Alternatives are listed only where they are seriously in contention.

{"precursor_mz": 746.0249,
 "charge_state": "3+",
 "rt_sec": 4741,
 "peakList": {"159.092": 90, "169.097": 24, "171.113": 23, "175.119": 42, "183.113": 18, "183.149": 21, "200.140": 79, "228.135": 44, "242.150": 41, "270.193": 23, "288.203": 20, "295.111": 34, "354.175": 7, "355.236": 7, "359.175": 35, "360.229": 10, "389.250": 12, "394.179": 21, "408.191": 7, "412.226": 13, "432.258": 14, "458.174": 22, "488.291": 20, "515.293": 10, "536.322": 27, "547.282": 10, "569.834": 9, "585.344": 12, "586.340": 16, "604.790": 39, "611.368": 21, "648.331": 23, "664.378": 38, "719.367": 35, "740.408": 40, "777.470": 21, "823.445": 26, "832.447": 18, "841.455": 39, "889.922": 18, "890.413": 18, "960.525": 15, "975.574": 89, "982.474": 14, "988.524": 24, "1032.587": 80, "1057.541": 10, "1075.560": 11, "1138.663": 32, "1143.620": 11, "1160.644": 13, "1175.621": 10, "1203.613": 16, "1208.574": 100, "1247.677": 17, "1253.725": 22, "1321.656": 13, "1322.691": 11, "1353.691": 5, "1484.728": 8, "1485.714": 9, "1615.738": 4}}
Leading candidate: NLMVYMYLPEAKESFGGMR
Chance of being right: 0.99
Elemental formula: C100H154N24O28S3
Precursor mass error: +0.1 ppm
Explained intensity: 28%
Bond coverage: 8 of 18
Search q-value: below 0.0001
Protein: Cleavage and polyadenylation specificity factor subunit 1 (Cpsf1, Q9EPU4)
Position in protein: 1275-1293
Organism: Mus musculus
Precursor neutral mass: 2235.053 Da
Order not fixed by the main ion series: N1-L2, Y5-M6, P9-E10, A11-M18
Labelled peaks: 175.119 is y1, 982.474 is y9, 1208.574 is y11, 604.790 is y11++, 1321.656 is y12, 1484.728 is y13, 889.922 is y15++, 228.135 is b2, 359.175 is b3, 200.140 is a2, 394.179 is internal MVY, 458.174 is internal YMY
Another precursor seems to contribute: RLPPFETFSQGPTLQFTLR, 3+, precursor 745.74. Ions: 270.193 is b2, 288.203 is y2, 389.250 is y3, 536.322 is y4, 611.368 is b5, 664.378 is y5, 740.408 is b6, 841.455 is b7, 988.524 is b8, 1032.587 is y9, 1075.560 is b9, 1160.644 is y10, 1203.613 is b10, 1247.677 is y11

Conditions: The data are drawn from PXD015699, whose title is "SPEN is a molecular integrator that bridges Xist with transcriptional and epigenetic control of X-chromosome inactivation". This one is from Mus musculus. Sample conditions: material: nuclear extract; extract: GFP-trap immunoprecipitate. The protease used was trypsin. Instrument: Q Exactive HF-X, HCD.